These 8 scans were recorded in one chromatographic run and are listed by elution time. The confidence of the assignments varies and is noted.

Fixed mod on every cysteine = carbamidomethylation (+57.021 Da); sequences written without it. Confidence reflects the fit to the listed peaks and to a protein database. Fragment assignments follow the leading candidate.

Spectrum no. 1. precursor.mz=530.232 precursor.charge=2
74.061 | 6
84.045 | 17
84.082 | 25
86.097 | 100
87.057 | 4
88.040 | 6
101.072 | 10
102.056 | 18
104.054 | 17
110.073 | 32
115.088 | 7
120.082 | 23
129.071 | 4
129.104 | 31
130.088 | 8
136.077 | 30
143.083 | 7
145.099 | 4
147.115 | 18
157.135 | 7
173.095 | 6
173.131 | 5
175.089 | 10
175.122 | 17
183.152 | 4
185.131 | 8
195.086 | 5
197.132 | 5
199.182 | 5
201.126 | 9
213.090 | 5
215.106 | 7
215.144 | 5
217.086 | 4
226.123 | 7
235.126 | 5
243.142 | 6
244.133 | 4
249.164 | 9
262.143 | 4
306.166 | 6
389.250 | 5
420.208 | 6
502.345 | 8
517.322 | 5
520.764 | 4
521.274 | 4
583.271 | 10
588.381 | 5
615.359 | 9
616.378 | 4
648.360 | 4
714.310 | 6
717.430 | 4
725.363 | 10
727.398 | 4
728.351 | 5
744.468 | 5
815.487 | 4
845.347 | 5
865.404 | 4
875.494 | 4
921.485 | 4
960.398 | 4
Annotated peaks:
  175.12 y1
  306.17 y2
  420.21 y4
  583.27 y5
  714.31 y6
  845.35 y7
  960.40 y8
  215.11 b2
  88.04 immonium D
  104.05 immonium M
  136.08 immonium Y
Peptide matches:
  VDMMYGGMR [0.85]
  another sequence or form [0.15]

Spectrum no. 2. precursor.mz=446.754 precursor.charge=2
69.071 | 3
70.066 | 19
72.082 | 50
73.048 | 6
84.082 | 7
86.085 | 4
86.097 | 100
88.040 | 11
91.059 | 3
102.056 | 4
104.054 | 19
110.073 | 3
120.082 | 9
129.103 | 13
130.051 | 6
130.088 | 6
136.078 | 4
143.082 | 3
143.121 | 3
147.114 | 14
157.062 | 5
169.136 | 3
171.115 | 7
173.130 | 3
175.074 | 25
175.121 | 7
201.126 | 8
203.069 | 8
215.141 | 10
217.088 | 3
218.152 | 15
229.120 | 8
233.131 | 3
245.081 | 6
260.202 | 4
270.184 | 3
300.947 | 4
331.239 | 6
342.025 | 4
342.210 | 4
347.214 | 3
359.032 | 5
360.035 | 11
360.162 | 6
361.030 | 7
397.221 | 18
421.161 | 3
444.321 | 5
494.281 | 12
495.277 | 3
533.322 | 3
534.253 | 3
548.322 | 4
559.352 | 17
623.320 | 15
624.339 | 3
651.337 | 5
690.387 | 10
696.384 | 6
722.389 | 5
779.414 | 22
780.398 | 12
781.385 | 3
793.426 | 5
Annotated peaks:
  175.12 y1
  494.28 y4
  623.32 y5
  722.39 y6
  779.41 y7
  171.12 b2
  270.18 b3
  143.12 a2
  72.08 immonium V
  86.10 immonium L/I
  102.06 immonium E
  120.08 immonium F
Peptide matches:
  IGVEFATR [0.75]
  another sequence or form [0.25]

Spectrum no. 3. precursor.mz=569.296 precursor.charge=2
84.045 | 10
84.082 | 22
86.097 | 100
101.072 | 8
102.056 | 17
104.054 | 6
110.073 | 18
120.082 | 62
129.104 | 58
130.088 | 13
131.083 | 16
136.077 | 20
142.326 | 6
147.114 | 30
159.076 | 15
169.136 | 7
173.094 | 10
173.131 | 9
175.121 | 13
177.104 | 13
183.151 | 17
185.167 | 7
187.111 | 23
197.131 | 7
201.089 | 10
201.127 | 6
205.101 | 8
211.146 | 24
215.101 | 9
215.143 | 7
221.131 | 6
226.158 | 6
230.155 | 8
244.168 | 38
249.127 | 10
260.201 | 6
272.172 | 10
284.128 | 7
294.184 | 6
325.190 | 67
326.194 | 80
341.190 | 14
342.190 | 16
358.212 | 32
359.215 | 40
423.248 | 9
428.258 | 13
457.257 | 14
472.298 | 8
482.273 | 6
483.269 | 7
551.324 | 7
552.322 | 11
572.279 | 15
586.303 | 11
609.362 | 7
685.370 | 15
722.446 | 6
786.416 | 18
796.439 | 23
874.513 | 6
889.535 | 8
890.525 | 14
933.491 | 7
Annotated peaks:
  175.12 y1
  272.17 y2
  457.26 y4
  572.28 y5
  685.37 y6
  786.42 y7
  933.49 y8
  205.10 b2
  177.10 a2
  84.05 immonium Q-NH3
  86.10 immonium L/I
  101.07 immonium Q
  120.08 immonium F
Peptide matches:
  GFFTLDGQPR [0.95]

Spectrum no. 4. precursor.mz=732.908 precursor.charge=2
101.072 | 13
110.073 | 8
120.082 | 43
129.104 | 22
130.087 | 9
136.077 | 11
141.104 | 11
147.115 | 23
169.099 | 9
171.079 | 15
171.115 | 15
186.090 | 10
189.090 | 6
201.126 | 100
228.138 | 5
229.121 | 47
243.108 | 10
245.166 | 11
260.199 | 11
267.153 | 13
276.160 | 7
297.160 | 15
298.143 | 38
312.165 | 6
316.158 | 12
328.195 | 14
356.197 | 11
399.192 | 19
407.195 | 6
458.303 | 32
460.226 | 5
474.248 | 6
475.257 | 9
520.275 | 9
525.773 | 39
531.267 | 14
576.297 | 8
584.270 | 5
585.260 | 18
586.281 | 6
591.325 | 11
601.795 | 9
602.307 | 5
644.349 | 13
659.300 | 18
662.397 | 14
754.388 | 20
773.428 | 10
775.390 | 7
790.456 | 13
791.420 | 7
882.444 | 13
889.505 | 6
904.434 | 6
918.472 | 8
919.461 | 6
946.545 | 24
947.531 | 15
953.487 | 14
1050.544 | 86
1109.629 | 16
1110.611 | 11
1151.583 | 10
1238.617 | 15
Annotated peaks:
  147.12 y1
  260.20 y2
  458.30 y4
  662.40 y6
  790.46 y7
  946.55 y9
  171.12 b2
  228.14 b3
  356.20 b4
  129.10 y1-H2O
  130.09 y1-NH3
  773.43 y7-NH3
  101.07 immonium Q
  120.08 immonium F
  136.08 immonium Y
Peptide matches:
  LGGQYGVQGFPTIK [0.99]

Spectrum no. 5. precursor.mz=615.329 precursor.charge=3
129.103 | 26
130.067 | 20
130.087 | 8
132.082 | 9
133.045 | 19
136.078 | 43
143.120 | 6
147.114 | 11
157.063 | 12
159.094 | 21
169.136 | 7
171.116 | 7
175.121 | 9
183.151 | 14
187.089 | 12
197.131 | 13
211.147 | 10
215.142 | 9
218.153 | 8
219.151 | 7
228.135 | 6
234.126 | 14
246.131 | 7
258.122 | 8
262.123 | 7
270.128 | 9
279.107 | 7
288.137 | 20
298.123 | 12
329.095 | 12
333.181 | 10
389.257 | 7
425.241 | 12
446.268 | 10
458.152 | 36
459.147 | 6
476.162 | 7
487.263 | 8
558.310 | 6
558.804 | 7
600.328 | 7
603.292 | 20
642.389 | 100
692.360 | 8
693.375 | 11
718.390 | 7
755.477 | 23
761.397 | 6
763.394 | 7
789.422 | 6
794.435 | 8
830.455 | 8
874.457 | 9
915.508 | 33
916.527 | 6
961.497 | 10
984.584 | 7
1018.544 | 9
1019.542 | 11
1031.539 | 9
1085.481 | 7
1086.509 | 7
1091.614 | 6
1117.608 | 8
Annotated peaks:
  147.11 y1
  389.26 y3
  761.40 y6
  1031.54 y9
  262.12 b2
  603.29 b5
  129.10 y1-H2O
  130.09 y1-NH3
  234.13 a2
  159.09 immonium W
Peptide matches:
  NFINNPLAQADWAAK(carb)K [0.40]
  another sequence or form [0.60]

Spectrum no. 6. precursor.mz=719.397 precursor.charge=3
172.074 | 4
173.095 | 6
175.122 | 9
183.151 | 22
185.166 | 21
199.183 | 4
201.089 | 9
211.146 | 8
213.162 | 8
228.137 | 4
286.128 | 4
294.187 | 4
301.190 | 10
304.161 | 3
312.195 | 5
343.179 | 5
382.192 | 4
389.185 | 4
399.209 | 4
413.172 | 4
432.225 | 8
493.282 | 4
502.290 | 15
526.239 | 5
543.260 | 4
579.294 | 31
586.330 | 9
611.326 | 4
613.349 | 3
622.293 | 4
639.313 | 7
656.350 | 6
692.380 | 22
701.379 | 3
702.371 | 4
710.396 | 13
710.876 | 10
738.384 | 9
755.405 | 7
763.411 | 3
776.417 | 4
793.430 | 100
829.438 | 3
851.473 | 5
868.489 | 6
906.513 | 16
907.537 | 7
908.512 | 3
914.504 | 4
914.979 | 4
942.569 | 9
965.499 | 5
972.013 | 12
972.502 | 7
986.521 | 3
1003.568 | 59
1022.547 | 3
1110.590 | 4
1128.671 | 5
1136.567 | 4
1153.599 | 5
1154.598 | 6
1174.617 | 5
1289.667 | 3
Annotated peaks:
  175.12 y1
  304.16 y2
  432.23 y3
  579.29 y4
  692.38 y5
  793.43 y6
  906.51 y7
  1003.57 y8
  502.29 y8++
  1174.62 y10
  701.38 y12++
  201.09 b2
  543.26 b5
  656.35 b6
  755.41 b7
  868.49 b8
  1153.60 b11
  776.42 y6-NH3
  986.52 y8-NH3
  493.28 y8-H2O++
  526.24 b5-NH3
  639.31 b6-NH3
  738.38 b7-NH3
  851.47 b8-NH3
  965.50 b9-NH3
  1022.55 b10-NH3
  1136.57 b11-NH3
  173.10 a2
  172.07 internal-NG
  183.15 internal-PI-CO
  185.17 internal-LV-CO
  211.15 internal-PI
  213.16 internal-LV
  228.14 internal-IN
  294.19 internal-PIT-H2O
  312.20 internal-PIT
  1154.60 b11 13C
Peptide matches:
  AENGK(carb)LVINGNPITIFQER [0.85]
  another sequence or form [0.15]

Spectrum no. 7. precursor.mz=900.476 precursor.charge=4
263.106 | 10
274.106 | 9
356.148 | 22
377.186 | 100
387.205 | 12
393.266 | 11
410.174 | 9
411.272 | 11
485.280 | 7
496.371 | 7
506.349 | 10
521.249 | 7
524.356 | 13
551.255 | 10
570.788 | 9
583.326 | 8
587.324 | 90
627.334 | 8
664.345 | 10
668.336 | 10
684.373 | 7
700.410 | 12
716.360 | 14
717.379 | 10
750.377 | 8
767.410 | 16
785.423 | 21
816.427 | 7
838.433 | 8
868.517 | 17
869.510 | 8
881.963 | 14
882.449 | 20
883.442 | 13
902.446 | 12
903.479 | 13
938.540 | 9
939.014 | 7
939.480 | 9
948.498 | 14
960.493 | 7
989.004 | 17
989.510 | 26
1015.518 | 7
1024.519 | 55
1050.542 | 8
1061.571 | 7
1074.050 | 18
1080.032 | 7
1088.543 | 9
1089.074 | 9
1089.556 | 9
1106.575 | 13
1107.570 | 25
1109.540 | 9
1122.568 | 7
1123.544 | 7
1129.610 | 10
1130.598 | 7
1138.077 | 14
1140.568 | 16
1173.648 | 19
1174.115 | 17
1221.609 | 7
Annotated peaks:
  551.26 y5
  664.35 y6
  948.50 y9
  1061.57 y10
  717.38 y13++
  838.43 y16++
  989.00 y19++
  1024.52 y20++
  1074.05 y21++
  716.36 y21+++
  1138.08 y22++
  387.21 b3
  583.33 b5
  684.37 b6
  785.42 b7
  1140.57 b10
  570.79 b10++
  627.33 b11++
  903.48 b26+++
  1015.52 y20-H2O++
  1221.61 y24-NH3++
  767.41 b7-H2O
  1122.57 b10-H2O
  1123.54 b10-NH3
  989.51 b19-NH3++
  274.11 internal-SDA
  356.15 internal-PEE
  668.34 internal-PEEIAQ
Peptide matches:
  (carb)-QSKPVTTPEEIAQVATISANGDKEIGNIISDAMK [0.70]
  QSK(carb)PVTTPEEIAQVATISANGDKEIGNIISDAMK [0.20]
The fragments leave the site open.

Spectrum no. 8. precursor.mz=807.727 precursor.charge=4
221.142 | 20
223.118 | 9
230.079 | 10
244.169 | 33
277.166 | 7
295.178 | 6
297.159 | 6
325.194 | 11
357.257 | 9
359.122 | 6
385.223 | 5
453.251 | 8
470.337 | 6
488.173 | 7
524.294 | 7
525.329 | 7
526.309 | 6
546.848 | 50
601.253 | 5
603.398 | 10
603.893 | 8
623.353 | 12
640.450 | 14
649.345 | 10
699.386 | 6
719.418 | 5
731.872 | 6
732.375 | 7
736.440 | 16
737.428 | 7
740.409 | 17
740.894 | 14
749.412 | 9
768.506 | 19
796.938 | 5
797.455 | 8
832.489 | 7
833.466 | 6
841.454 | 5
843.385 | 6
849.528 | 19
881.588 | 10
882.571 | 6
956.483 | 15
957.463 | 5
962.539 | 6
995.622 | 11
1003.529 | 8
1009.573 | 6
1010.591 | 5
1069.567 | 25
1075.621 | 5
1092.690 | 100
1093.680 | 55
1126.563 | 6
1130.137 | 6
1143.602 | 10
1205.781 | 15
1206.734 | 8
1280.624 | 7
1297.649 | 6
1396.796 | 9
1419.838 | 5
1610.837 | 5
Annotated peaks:
  244.17 y2
  357.26 y3
  470.34 y4
  640.45 y6
  768.51 y7
  881.59 y8
  995.62 y9
  1092.69 y10
  546.85 y10++
  1205.78 y11
  603.40 y11++
  230.08 b2
  359.12 b3
  488.17 b4
  601.25 b5
  843.39 b7
  956.48 b8
  1069.57 b9
  1126.56 b10
  649.35 b11++
  749.41 b13++
  841.45 b15++
  962.54 b18++
  740.41 b13-H2O++
  740.89 b13-NH3++
  796.94 b14-H2O++
  1003.53 b19-NH3++
  453.25 internal-PNIQ
  623.35 internal-PNIQAV
Peptide matches:
  NDEELNKLLGK(carb)VTIAQGGVLPNIQAVLLPK [0.90]

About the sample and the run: Organism of origin: Homo sapiens. Recorded for this sample: strain: HK-2; material: cells. Enzyme used for proteolysis: trypsin. Setup: Q Exactive, HCD.